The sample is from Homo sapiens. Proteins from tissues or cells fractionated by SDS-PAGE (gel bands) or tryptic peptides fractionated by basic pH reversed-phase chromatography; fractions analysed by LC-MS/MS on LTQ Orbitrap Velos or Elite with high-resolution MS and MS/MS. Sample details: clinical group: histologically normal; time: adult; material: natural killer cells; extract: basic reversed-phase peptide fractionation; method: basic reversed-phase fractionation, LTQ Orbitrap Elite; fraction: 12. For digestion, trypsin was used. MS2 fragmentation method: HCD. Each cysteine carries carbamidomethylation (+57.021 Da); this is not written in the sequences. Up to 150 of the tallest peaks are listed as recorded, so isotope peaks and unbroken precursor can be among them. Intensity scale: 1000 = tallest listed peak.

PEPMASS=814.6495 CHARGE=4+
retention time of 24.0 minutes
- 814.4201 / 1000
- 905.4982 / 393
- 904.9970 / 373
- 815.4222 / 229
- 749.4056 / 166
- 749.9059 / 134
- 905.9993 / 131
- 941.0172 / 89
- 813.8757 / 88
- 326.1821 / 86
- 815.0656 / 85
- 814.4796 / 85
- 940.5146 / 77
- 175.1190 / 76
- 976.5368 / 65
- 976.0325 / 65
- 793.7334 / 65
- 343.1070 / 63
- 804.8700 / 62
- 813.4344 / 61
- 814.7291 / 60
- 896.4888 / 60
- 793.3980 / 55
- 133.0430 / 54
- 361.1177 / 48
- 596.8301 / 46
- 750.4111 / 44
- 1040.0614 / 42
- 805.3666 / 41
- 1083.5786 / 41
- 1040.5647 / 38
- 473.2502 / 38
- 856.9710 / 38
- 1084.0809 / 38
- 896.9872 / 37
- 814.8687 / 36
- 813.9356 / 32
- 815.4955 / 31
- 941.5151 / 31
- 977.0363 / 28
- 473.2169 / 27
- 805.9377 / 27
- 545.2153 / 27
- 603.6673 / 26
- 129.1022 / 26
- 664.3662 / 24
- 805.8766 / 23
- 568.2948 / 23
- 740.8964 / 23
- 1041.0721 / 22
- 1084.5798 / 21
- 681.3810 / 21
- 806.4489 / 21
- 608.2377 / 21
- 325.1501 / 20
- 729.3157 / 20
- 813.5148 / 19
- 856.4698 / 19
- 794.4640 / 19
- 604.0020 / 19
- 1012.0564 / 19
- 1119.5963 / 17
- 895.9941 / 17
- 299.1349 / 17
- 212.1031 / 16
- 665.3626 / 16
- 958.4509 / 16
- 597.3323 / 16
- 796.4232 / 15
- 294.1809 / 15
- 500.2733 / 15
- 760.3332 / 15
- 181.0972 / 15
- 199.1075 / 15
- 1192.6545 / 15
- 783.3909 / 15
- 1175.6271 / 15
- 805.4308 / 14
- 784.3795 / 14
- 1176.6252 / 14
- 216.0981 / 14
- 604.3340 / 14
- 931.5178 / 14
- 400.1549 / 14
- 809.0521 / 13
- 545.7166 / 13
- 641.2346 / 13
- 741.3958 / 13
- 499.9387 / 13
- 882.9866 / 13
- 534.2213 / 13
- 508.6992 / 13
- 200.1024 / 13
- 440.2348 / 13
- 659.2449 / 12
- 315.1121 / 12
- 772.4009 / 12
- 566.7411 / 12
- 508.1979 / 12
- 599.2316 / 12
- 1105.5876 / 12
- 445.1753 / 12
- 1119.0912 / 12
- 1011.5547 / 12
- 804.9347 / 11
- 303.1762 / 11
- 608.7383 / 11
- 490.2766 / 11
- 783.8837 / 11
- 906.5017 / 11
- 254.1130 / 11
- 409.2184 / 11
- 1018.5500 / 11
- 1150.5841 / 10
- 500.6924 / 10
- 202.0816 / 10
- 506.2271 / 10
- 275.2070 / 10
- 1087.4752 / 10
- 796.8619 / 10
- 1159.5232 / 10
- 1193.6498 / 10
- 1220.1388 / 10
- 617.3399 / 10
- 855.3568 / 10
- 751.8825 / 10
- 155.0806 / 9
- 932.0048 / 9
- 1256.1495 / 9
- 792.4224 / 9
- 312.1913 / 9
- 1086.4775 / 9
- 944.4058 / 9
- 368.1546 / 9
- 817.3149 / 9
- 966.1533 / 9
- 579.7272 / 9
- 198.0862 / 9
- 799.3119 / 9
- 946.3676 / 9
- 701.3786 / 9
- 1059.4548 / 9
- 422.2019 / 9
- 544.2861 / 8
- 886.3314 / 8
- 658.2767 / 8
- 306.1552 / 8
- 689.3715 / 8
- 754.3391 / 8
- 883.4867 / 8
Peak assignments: 175.1190 y1+ +R | 303.1762 y7+++ | 1192.6545 y10+ +PST | 596.8301 y10++ | 749.4056 y13++ +PAH | 499.9387 y13+++ | 856.4698 y15++ +TL | 904.9970 y16++ +P | 603.6673 y16+++ | 940.5146 y17++ +A | 976.0325 y18++ +A | 1011.5547 y19++ +A | 1040.0614 y20++ +G | 1083.5786 y21++ +S | 1119.0912 y22++ +A | 361.1177 b3+ +EAC | 659.2449 b6+ +PNS | 817.3149 b8+ +SA | 1175.6271 y10-NH3+ | 740.8964 y13-NH3++ | 895.9941 y16-H2O++ | 896.4888 y16-NH3++ | 931.5178 y17-H2O++ | 932.0048 y17-NH3++ | 343.1070 b3-H2O+ | 641.2346 b6-H2O+ | 886.3314 b9-H2O+ | 181.0972 int. PT-H2O | 198.0862 int. ASG-H2O | 199.1075 int. PT | 200.1024 int. GAA | 202.0816 int. NS | 212.1031 int. PN | 216.0981 int. ASG | 294.1809 int. PTL-H2O | 299.1349 int. PNS | 306.1552 int. PAH | 312.1913 int. PTL | 500.2733 int. PSTLT | 617.3399 int. PTLPAH | 133.0430 Imm-C(cam) | 597.3323 y10++ M+1 | 604.0020 y16+++ M+1 | 604.3340 y16+++ M+2 | 741.3958 y13-NH3++ M+1 | 749.9059 y13++ M+1 | 750.4111 y13++ M+2 | 856.9710 y15++ M+1 | 896.9872 y16-NH3++ M+1 | 905.4982 y16++ M+1 | 905.9993 y16++ M+2 | 906.5017 y16++ M+3 | 941.0172 y17++ M+1 | 941.5151 y17++ M+2 | 976.5368 y18++ M+1 | 977.0363 y18++ M+2 | 1012.0564 y19++ M+1 | 1040.5647 y20++ M+1 | 1041.0721 y20++ M+2 | 1084.0809 y21++ M+1 | 1084.5798 y21++ M+2 | 1119.5963 y22++ M+1 | 1176.6252 y10-NH3+ M+1 | 1193.6498 y10+ M+1
Interpretation: EACPNSSASNASGAAAPTLPAHPSTLTHPQRR with an M+1 precursor 0.85
Modifications: only the fixed ones
Calculated monoisotopic mass: 3253.5647 Da
Explained intensity: 48%
Taxon: Homo sapiens
Order not fixed by the main ion series: E1-C3, P4-S6, S7-A8, S9-N10, T18-L19, P20-H22, P23-T25, L26-R31